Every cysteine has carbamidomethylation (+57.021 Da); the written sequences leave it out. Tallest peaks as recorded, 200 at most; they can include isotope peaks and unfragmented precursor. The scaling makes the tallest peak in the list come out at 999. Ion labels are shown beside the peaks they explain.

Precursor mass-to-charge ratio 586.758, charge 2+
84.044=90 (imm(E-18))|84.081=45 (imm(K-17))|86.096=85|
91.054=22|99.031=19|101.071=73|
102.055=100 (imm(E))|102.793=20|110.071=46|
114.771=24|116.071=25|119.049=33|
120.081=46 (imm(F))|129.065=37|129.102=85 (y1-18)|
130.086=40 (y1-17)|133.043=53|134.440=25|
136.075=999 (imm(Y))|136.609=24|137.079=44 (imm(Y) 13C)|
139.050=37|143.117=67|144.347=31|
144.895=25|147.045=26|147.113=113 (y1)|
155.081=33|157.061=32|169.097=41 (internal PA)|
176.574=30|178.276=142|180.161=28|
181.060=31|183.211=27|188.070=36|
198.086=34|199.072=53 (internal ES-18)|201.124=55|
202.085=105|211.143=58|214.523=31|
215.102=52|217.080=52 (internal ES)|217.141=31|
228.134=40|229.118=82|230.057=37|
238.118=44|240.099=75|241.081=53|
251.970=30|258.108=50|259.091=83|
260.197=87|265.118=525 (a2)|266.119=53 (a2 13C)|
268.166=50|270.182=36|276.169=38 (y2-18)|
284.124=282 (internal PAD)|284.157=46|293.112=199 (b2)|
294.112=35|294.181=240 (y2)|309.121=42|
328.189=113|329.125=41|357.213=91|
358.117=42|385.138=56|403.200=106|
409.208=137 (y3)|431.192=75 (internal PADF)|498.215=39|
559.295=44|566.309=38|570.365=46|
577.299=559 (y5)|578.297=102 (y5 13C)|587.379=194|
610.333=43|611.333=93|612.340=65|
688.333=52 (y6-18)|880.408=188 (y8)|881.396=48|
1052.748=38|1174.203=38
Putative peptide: YESSEPADFK [almost certain, 99%]
Monoisotopic mass: 1171.5033 Da
Explained intensity: 56%
Cleavages seen: 5 of 9
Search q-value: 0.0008
Protein: Cadherin-2 (CDH2, P19022)
Residues: 71-80
Termini: one end was not made by the enzyme

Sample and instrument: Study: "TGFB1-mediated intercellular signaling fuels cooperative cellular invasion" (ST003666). Sampled organism(s): Homo sapiens. Conditions of this sample: material: conditioned medium; strain: follower subpopulation. The digestion used trypsin. Acquired on Thermo Orbitrap Fusion Lumos Tribrid with HCD.